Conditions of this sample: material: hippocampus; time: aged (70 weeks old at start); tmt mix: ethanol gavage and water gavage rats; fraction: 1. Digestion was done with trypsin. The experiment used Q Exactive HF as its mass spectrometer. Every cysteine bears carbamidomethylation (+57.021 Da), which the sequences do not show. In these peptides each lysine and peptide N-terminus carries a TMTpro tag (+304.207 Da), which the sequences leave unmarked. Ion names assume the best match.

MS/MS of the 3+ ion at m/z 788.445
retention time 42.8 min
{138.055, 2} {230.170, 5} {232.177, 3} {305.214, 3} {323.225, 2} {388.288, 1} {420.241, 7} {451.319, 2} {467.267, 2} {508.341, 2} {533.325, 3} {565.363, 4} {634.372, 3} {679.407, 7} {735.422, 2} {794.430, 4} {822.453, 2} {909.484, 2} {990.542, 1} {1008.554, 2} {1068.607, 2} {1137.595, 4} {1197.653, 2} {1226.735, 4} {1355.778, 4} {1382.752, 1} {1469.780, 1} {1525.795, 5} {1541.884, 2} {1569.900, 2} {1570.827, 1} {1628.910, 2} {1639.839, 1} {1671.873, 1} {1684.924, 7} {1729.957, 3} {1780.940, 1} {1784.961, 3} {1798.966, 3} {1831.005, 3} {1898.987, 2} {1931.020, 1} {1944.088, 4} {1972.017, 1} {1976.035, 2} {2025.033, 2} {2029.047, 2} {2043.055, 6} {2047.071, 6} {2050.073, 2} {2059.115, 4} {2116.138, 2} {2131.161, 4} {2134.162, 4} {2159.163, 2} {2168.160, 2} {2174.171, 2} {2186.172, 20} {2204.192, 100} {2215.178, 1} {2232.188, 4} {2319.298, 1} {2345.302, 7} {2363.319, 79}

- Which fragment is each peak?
  y1 +K 451.319, y2 +G 508.341, y3 +G 565.363, y4 +N 679.407, y5 +D 794.430, y6 +K 1226.735, y7 +E 1355.778, y9 +SV 1541.884, y10 +S 1628.910, y11 +T 1729.957, y12 +T 1831.005, y13 +L 1944.088, b1 +D 420.241, b2 +L 533.325, b3 +T 634.372, b4 +T 735.422, b5 +S 822.453, b6 +S 909.484, b7 +V 1008.554, b8 +E 1137.595, b9 +K 1569.900, b10 +D 1684.924, b11 +N 1798.966, b7-H2O 990.542, prec 2363.319, tag ion 305.214

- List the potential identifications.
  #1 DLTTSSVEKDNGGK, probability 0.99

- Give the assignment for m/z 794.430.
  You are looking at y5 at m/z 794.430, which corresponds to the last 5 residues (DNGGK), charge 1+.

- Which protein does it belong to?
  Microtubule-associated protein 1B (Map1b, P15205), residues 1843 to 1856.

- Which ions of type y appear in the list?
  y1, y2, y3, y4, y5, y6, y7, y9, y10, y11, y12 and y13.